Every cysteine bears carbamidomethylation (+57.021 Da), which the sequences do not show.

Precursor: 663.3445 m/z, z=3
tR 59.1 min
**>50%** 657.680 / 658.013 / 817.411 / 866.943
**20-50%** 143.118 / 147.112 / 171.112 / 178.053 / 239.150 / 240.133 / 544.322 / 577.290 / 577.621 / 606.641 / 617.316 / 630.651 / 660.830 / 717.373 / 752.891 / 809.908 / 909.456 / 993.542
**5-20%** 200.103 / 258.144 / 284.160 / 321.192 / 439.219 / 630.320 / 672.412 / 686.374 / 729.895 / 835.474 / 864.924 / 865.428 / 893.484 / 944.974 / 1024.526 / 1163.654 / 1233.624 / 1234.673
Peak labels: y4 = 544.322 | y5 = 672.412 | y6 = 835.474 | y8 = 993.542 | y10 = 1163.654 | y11 = 1234.673 | y12 2+ = 686.374 | y13 2+ = 729.895 | y14 2+ = 809.908 | y16 2+ = 909.456 | y16 3+ = 606.641 | y17 2+ = 944.974 | y17 3+ = 630.320 | b2 = 171.112 | y15-H2O 2+ = 864.924 | y15-NH3 2+ = 865.428 | a2 = 143.118 | int AVS-H2O = 240.133 | int AVS = 258.144 | y17 3+ 13C = 630.651
Peptide call: VAAQCSHAAVSAYKQIQR
Match confidence: 99%
Competing matches: none in contention
Modified residues: only the fixed ones
Precursor mass error: +3.0 ppm
Share of listed intensity explained: 43%
Backbone bonds with an ion: 11 of 17
From protein: Peptidyl-tRNA hydrolase 2, mitochondrial (PTRH2, Q9Y3E5)
Location: 82-99
Taxon: Homo sapiens
Order not shown by the fragments: A3-Q4, A9-V10, S11-A12, Q15-R18

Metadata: Organisms in this study: Homo sapiens and Mus musculus. Protease: trypsin. Spectra were acquired on Q Exactive.